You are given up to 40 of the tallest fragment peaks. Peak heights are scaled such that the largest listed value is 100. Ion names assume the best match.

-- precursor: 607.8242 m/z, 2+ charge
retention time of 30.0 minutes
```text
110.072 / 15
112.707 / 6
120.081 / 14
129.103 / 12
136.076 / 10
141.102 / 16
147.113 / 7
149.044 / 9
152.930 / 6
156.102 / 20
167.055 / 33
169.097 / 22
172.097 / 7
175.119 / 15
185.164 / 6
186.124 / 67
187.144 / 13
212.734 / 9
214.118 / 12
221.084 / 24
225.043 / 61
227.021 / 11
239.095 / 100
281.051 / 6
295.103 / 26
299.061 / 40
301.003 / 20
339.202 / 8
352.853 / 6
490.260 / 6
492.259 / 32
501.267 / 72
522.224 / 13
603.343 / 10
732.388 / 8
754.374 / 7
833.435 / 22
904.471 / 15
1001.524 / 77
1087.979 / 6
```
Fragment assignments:
y_1	175.119
y_3	490.260
y_4	603.343
y_5	732.388
y_6	833.435
y_7	904.471
y_8	1001.524
y_8 2+	501.267
b_2	214.118
y_8-H2O 2+	492.259
a_2	186.124
ID: NVPATELK(lac)DR
Assignment confidence: 90%
Mods: lactylation on K8; Elemental formula: C51H87N15O19; Monoisotopic mass: 1213.6303 Da

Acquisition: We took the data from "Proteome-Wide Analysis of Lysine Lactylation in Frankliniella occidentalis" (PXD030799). The sample was taken from Frankliniella sp. BIOUG14947-G11. Survey of lysine lactylation across the proteome of the western flower thrips, a vector of plant viruses. Whole thrips proteins were digested and lactylated peptides were enriched with an anti-lactyllysine antibody; there are no experimental groups. Whole thrips ground in liquid nitrogen, urea lysis, TCA precipitation, trypsin digestion, anti-L-lactyllysine antibody immunoaffinity enrichment; nanoLC reversed-phase C18, 60 min gradient, Orbitrap data-dependent MS/MS (HCD). Sample details: material: whole insect; extract: anti-lactyllysine immunoaffinity enrichment. The peptides come from proteins digested with trypsin. Acquired on Q Exactive HF with HCD.